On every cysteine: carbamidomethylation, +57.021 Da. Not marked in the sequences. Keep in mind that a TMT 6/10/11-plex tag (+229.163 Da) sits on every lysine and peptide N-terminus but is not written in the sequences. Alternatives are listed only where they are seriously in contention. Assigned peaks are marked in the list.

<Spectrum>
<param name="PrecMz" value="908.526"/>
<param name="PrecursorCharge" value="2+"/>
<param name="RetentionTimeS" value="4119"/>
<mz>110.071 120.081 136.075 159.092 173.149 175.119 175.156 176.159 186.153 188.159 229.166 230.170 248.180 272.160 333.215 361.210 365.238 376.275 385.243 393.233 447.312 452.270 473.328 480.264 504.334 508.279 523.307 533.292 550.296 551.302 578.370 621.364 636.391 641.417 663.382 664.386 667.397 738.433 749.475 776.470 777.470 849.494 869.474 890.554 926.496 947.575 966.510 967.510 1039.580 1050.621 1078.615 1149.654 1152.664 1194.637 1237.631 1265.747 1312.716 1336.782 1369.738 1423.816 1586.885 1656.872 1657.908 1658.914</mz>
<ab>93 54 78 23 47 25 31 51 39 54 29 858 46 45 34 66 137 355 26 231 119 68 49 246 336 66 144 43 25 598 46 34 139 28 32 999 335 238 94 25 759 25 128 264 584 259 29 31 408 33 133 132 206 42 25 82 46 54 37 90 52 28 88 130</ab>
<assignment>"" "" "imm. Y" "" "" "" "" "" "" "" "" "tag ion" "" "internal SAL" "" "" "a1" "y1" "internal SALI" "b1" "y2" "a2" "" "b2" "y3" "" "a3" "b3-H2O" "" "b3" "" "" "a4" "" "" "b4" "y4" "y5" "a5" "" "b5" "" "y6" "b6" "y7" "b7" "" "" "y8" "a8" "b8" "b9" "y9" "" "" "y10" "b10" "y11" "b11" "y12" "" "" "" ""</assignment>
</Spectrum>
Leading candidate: YSALIIGMAYGAK (confidence 99%)
Elemental formula: C79[13C]8H140N16[15N]2O21S
Calculated mass: 1815.0370 Da
Share of listed intensity explained: 86%
Backbone bonds with an ion: 12 of 12
From protein: ATP synthase F(0) complex subunit e, mitochondrial (Atp5me, Q06185)
Taxon: Mus musculus
Order not shown by the fragments: none

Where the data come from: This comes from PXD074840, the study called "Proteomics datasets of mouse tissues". Species: Mus musculus. Conditions of this sample: strain: C57BL/6N; sex: male and female mixed in TMT set. The proteins had been digested by trypsin. Fragmentation was carried out by HCD, with Orbitrap Exploris 240 as the instrument.